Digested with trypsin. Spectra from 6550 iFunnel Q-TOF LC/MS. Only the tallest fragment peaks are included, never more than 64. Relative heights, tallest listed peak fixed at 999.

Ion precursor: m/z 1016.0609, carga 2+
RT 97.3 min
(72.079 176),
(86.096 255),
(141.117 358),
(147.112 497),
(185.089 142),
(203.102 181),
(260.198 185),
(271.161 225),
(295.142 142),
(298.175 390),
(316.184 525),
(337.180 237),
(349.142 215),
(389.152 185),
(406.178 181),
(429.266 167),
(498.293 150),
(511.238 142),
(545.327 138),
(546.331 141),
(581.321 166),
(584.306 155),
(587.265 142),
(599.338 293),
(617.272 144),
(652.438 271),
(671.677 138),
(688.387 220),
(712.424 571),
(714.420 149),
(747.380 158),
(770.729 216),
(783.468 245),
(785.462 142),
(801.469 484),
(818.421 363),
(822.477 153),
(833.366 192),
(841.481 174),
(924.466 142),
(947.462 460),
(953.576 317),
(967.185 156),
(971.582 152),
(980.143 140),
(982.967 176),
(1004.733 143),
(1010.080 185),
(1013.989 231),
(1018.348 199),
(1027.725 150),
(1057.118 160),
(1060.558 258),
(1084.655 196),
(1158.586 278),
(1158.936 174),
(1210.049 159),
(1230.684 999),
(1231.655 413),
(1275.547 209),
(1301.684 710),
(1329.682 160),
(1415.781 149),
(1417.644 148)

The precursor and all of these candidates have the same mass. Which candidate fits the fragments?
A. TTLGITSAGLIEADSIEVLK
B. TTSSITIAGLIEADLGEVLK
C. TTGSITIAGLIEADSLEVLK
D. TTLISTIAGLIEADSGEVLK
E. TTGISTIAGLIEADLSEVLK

D fits best.

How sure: high, 99%
Peaks accounted for: 72.079 immonium V; 86.096 immonium L/I; 147.112 y1; 185.089 b2-H2O; 203.102 b2; 260.198 y2; 298.175 b3-H2O; 316.184 b3; 429.266 b4; 498.293 b5-H2O; 545.327 y5; 599.338 b6-H2O; 712.424 b7-H2O; 747.380 y7; 783.468 b8-H2O; 801.469 b8; 818.421 y8; 947.462 y9; 953.576 b10-H2O; 971.582 b10; 1060.558 y10; 1084.655 b11; 1301.684 y13